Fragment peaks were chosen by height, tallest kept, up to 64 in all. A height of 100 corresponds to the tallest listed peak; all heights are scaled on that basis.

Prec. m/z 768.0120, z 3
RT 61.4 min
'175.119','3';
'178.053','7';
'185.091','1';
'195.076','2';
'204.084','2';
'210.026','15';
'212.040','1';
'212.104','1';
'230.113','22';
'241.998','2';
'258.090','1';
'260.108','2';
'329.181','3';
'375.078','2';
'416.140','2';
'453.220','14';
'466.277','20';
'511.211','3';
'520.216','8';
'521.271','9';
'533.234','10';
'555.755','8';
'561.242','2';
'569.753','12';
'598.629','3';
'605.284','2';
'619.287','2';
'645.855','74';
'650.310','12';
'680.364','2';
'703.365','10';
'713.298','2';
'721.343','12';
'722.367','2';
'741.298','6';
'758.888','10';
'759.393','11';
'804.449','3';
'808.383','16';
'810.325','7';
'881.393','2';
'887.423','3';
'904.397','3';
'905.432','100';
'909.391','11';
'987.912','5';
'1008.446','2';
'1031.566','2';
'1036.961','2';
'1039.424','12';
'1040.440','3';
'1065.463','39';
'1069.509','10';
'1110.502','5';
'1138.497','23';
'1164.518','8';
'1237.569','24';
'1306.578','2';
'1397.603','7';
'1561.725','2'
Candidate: TQVC(+57.02)DHPSNVVC(+57.02)PSAESASTR, probability 99%
Mods: carbamidomethylation on C4 and carbamidomethylation on C12
Elemental formula: C91H148N30O36S2
Precursor mass error: +1.2 ppm
Matched intensity: 62%
Backbone bonds with an ion: 12 of 20
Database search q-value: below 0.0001
Fragment ions:
- 905.432: y9
- 1065.463: y10
- 1237.569: b11
- 1138.497: b10
- 230.113: b2
- 808.383: y8
- 453.220: y9^2
- 721.343: y7
- 650.310: y6
- 569.753: b10^2
- 1039.424: b9
- 533.234: y10^2
- 521.271: y5
- 1164.518: y11
- 520.216: b9^2
- 1397.603: b12
- 741.298: b6
- 1110.502: a10
- 887.423: y9-18
- 511.211: b9-18^2
- 329.181: b3
- 175.119: y1
- 1036.961: y19^2
- 561.242: b10-17^2
- 1561.725: y15
- 619.287: b11^2
- 260.108: internal-VC(+57.02)
- 185.091: internal-PS
- 258.090: internal-C(+57.02)P
- 212.104: b2-18

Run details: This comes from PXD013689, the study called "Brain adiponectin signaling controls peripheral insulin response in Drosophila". Species: Drosophila melanogaster. The sample: material: whole larvae lysate; extract: anti-Myc immunoprecipitation. For digestion, trypsin was used. The spectra were recorded on Q Exactive.